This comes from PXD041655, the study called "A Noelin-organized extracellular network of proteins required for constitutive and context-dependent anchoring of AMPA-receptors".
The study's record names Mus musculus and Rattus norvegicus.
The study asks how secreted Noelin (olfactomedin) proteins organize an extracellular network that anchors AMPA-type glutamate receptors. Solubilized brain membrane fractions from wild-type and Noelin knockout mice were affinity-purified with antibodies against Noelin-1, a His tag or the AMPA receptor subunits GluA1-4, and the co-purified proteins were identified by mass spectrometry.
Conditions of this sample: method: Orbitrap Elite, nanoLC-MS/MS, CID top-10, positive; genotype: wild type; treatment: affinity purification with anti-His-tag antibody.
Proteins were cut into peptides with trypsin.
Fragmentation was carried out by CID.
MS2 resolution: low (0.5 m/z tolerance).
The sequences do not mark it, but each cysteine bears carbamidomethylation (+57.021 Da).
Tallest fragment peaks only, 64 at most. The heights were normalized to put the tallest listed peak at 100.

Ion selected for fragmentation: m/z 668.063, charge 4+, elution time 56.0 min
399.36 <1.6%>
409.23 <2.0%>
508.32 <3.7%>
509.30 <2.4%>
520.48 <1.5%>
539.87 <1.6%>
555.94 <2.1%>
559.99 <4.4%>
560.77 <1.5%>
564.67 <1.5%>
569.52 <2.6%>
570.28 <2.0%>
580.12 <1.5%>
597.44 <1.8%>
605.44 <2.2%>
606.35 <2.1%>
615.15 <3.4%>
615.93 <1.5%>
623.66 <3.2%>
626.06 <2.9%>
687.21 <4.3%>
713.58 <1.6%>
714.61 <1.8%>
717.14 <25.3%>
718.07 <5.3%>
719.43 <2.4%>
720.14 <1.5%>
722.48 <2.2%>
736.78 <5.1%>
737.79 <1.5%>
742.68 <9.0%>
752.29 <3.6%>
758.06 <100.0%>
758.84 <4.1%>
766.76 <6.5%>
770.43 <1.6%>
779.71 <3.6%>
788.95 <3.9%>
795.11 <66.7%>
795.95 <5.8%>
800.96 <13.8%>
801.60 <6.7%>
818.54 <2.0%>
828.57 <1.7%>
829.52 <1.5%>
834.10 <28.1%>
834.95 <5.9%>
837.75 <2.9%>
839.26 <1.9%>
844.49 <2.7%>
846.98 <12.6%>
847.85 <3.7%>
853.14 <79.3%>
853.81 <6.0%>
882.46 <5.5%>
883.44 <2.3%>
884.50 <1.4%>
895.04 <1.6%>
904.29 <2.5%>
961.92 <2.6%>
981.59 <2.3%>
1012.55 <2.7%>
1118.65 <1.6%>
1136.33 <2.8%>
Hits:
#1 LGVEPS(fo)HDDCVSVQHVCTIVSFR (prob. 50%)
#2 LGVEPSHDDCVS(fo)VQHVCTIVSFR (prob. 20%)
#3 (fo)-LGVEPSHDDCVSVQHVCTIVSFR (prob. 10%)
#4 something unlisted (prob. 20%)
Too few site-determining ions to place the modification firmly.
Annotation (top candidate): 508.32 -> y(4); 717.14 -> y(12)++; 722.48 -> y(6); 758.06 -> y(19)+++; 800.96 -> y(20)+++; 834.10 -> y(21)+++; 853.14 -> y(22)+++; 882.46 -> y(7); 883.44 -> y(7) M+1; 981.59 -> y(8)